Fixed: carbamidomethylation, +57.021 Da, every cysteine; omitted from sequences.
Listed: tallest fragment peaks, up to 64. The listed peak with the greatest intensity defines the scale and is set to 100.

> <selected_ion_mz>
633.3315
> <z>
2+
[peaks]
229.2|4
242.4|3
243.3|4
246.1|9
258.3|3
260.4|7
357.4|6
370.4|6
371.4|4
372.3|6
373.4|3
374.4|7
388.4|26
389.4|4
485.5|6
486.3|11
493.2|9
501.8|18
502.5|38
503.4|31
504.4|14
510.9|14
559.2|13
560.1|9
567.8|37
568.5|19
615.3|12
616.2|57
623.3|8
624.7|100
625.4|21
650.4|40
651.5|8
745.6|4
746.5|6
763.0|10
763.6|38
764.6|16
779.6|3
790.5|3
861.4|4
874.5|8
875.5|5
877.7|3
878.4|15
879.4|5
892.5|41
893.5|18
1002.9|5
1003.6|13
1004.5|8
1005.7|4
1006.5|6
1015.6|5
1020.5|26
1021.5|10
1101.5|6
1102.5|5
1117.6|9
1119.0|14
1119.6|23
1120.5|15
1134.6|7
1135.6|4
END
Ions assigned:
| m/z | ion |
|---|---|
| 260.4 | y2 +IK |
| 388.4 | y3 +K |
| 650.4 | y5 +FD |
| 763.6 | y6 +I |
| 892.5 | y7 +E |
| 1020.5 | y8 +Q |
| 510.9 | y8 2+ |
| 1134.6 | y9 +N |
| 567.8 | y9 2+ |
| 246.1 | b2 +MN |
| 374.4 | b3 +Q |
| 616.2 | b5 +EI |
| 878.4 | b7 +FD |
| 1006.5 | b8 +K |
| 1119.6 | b9 +I |
| 242.4 | y2-H2O |
| 243.3 | y2-NH3 |
| 370.4 | y3-H2O |
| 1003.6 | y8-NH3 |
| 1117.6 | y9-NH3 |
| 229.2 | b2-NH3 |
| 357.4 | b3-NH3 |
| 861.4 | b7-NH3 |
| 1101.5 | b9-H2O |
| 486.3 | b4-NH3 or y4-NH3 |
| 624.7 | p-H2O 2+ |
| 389.4 | y3 isotope |
| 651.5 | y5 isotope |
| 764.6 | y6 isotope |
| 879.4 | b7 isotope |
| 893.5 | y7 isotope |
| 1004.5 | y8-NH3 isotope |
| 1021.5 | y8 isotope |
| 1120.5 | b9 isotope |
| 1135.6 | y9 isotope |
Rank 1: MNQEIFDKIK
Estimated confidence: 0.99
Modified residues: none | Chemical formula: C56H92N14O17S | Calculated monoisotopic mass: 1264.6486 Da | Matched intensity: 68% | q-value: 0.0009 | Protein: Acyl carrier protein (acpP, B1XJG7) | Protein positions: 1-10 | Measured neutral mass: 1264.648 Da

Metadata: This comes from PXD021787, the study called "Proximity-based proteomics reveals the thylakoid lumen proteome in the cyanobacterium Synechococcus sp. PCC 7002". Species listed for the study: Synechococcus sp. and Picosynechococcus sp. PCC 7002. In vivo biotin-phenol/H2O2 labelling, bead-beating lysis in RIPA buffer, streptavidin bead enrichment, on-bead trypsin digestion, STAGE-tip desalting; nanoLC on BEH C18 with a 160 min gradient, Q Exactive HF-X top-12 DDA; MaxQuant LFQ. The protease here was trypsin. MS instrument: Q Exactive HF-X. The fragment scans are low resolution (about ±0.5 m/z).